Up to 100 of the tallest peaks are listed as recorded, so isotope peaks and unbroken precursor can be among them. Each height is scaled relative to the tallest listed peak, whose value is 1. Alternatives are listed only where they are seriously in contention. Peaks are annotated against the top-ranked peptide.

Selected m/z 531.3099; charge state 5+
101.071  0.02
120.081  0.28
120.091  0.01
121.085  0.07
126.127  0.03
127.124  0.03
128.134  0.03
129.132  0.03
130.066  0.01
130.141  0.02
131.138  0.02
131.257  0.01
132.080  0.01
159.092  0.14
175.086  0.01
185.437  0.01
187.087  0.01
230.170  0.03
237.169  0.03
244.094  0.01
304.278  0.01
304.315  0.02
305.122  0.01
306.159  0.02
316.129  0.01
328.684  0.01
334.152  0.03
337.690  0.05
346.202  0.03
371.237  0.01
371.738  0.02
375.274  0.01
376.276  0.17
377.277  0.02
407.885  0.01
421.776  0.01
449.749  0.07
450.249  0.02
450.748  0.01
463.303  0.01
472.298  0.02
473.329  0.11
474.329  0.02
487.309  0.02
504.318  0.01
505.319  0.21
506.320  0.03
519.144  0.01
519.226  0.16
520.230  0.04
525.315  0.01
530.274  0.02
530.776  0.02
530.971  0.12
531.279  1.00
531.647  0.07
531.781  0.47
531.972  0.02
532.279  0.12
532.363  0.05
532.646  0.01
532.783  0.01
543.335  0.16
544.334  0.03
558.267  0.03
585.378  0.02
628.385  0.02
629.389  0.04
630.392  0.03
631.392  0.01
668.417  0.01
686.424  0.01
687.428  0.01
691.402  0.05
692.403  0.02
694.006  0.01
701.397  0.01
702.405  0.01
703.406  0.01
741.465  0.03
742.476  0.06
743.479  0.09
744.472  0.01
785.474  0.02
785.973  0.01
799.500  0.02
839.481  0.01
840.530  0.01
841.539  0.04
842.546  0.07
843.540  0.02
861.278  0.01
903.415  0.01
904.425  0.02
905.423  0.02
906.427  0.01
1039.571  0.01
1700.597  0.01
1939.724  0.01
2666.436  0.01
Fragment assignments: y1 at 376.276, y2 at 473.329, y2++ at 237.169, b2 at 472.298, b3 at 585.378, b4 at 686.424, b5 at 799.500, b4-H2O at 668.417, imm. Q at 101.071, imm. F at 120.081, cleaved tag at 230.170, tag reporter at 126.127, tag reporter at 127.124, tag reporter at 128.134, tag reporter at 129.132, tag reporter at 130.141, tag reporter at 131.138, imm. F isotope at 121.085, y1 isotope at 377.277, y2 isotope at 474.329
Possible sequences:
- (+229.16)-EILTLLQGVHQGTGFQDIPK(+229.16), 0.90
Mods: a TMT 6/10/11-plex tag on the N-terminus and a TMT 6/10/11-plex tag on K20; Molecular formula: C115[13C]8H200N28[15N]2O34; Calculated monoisotopic mass: 2651.5052 Da; Matched intensity: 20%; Backbone bonds with an ion: 6 of 19; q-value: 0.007; Residues the ladder does not order: E1-I2, L6-I18

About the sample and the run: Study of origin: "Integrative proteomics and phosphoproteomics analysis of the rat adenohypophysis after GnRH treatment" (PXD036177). Organism(s): Rattus norvegicus. Cleaved with trypsin. Spectra were recorded on Q Exactive HF using HCD fragmentation.